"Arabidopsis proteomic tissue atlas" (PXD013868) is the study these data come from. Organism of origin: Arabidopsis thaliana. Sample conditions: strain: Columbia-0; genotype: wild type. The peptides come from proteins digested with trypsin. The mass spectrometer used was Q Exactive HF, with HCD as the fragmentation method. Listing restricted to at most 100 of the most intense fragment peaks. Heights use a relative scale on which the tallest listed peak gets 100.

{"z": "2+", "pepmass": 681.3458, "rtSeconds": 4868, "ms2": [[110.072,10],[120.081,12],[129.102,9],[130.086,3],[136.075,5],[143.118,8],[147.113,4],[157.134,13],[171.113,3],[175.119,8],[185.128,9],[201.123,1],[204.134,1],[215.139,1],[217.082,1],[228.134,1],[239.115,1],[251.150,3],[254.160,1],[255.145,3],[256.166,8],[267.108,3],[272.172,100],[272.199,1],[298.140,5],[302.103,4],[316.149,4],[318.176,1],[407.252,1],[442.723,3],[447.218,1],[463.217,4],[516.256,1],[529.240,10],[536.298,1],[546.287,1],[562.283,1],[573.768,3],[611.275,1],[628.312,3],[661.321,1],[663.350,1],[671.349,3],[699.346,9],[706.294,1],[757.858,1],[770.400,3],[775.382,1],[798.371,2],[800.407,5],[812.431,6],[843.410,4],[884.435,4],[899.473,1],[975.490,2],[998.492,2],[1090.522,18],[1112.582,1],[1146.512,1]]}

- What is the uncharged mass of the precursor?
  1360.677 Da, where the mass equals 2 times (m/z − 1.00728).

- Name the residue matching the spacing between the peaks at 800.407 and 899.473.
  Gap of 99.066 observed, consistent with residue mass 99.068 for valine (V).

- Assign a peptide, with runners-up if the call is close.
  {"DSLFVHIYDPR": "high, 99%"}

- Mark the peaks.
  m/z 272.17: y2+
m/z 1090.52: b9+
m/z 120.08: Imm-F
m/z 529.24: internal-HIYD
m/z 110.07: Imm-H
m/z 699.35: b6+
m/z 175.12: y1+
m/z 812.43: b7+
m/z 800.41: y6+
m/z 136.08: Imm-Y
m/z 298.14: b3-H2O+
m/z 316.15: b3+
m/z 463.22: b4+
m/z 251.15: internal-HI
m/z 671.35: a6+
m/z 255.15: y2-NH3+
m/z 975.49: b8+
m/z 899.47: y7+
m/z 254.16: y2-H2O+
m/z 201.12: internal-SL
m/z 562.28: b5+
m/z 663.35: y5+

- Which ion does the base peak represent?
  Peak m/z 272.172 -> y2+: the last 2 residues (PR), charge 1+.

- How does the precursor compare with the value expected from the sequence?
  Calculated m/z 681.3461 implies an error of -0.4 ppm.

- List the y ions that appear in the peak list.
  y1, y2, y5, y6 and y7.

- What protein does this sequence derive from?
  Peptidyl-prolyl cis-trans isomerase CYP71 (CYP71, Q8W4D0), residues 179 to 189 (other genes whose proteins hold it: 1).